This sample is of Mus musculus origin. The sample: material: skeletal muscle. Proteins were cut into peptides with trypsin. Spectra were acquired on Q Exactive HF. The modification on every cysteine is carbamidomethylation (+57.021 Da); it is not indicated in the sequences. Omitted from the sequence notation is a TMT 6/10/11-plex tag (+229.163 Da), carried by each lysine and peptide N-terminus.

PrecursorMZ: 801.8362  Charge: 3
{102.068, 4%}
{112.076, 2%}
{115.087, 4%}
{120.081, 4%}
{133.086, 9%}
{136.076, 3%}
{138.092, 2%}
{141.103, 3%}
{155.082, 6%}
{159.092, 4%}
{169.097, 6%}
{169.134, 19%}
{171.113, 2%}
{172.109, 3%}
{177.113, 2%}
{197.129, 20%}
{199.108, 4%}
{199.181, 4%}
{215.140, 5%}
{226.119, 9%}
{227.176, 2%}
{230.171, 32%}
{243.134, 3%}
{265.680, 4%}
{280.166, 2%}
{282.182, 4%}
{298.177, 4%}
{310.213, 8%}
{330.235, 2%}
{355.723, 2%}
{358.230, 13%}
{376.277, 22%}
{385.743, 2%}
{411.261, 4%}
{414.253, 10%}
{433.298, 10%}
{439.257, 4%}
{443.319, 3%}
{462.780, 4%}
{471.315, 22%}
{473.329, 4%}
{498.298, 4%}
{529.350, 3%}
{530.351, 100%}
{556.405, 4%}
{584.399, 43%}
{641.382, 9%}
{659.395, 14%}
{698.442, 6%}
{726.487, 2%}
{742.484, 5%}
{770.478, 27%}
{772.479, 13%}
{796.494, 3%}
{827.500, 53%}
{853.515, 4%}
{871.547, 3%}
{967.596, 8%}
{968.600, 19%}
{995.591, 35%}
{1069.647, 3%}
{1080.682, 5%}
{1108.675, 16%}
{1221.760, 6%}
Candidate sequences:
#1 QLLWGPALLITPVLEPGK (0.99)
PTMs: only the fixed ones | Formula: C110[13C]8H193N23[15N]2O27 | Theoretical neutral mass: 2402.4707 Da | Error: +6.7 ppm | Matched intensity: 88% | Backbone bonds with an ion: 16 of 17 | Species: Mus musculus | Measured neutral mass: 2402.487 Da | Order not fixed by the main ion series: P6-A7
Matched peaks: 141.103 int PA-CO, 155.082 int GP, 159.092 immonium W, 169.097 int PA, 169.134 int PV-CO, 171.113 int TP-CO, 197.129 int PV, 199.108 int TP, 199.181 int LL-CO, 215.140 int IT, 226.119 int GPA, 227.176 int LL, 230.171 tag ion, 243.134 int LE, 265.680 y3(2+), 280.166 int TPV-H2O, 282.182 int PAL, 298.177 int TPV, 310.213 int PVL, 330.235 a1, 358.230 b1, 376.277 y1, 411.261 int ITPV, 433.298 y2, 439.257 int PVLE, 443.319 a2, 471.315 b2, 530.351 y3, 556.405 a3, 584.399 b3, 641.382 y4-H2O, 659.395 y4, 742.484 a4, 770.478 b4, 772.479 y5, 827.500 b5, 871.547 y6, 967.596 a7, 968.600 y7, 995.591 b7, 1069.647 y8, 1080.682 a8, 1108.675 b8, 1221.760 b9